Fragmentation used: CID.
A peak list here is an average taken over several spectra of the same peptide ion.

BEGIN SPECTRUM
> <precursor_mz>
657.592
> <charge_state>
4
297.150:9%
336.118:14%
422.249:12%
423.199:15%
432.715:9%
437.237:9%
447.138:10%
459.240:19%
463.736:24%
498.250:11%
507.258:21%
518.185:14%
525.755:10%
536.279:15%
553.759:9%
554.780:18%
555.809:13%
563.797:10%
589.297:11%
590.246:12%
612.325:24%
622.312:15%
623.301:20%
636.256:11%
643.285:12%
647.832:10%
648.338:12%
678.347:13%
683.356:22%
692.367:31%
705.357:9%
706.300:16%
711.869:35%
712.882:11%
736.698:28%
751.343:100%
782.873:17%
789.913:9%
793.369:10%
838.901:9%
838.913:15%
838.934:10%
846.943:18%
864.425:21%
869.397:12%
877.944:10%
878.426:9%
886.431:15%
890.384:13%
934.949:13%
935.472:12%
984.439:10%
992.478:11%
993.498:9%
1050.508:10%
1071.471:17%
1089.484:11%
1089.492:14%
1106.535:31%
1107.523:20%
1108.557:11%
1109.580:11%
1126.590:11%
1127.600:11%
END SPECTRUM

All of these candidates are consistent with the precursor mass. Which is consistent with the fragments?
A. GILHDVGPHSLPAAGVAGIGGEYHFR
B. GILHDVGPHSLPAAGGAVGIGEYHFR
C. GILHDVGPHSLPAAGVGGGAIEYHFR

(C)
Tally of matched b and y ions: 15 for A, 13 for B and 21 for C.

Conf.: 0.99
Assigned peaks:
ion	m/z
y3	459.240
y4	622.312
y5	751.343
y6	864.425
y6²⁺	432.715
y7	935.472
y8	992.478
y10	1106.535
y10²⁺	553.759
b5	536.279
b7	692.367
b9²⁺	463.736
b10²⁺	507.258
b11	1126.590
b11²⁺	563.797
b12²⁺	612.325
b13²⁺	647.832
b14²⁺	683.356
b15²⁺	711.869
b17²⁺	789.913
b19²⁺	846.943
y10-NH3	1089.492
y12-NH3²⁺	623.301
b10-H2O²⁺	498.250
b11-H2O	1108.557
b11-H2O²⁺	554.780
PAAG internal	297.150
b13²⁺ 13C	648.338
y8 13C	993.498
y10 13C	1107.523
b11 13C	1127.600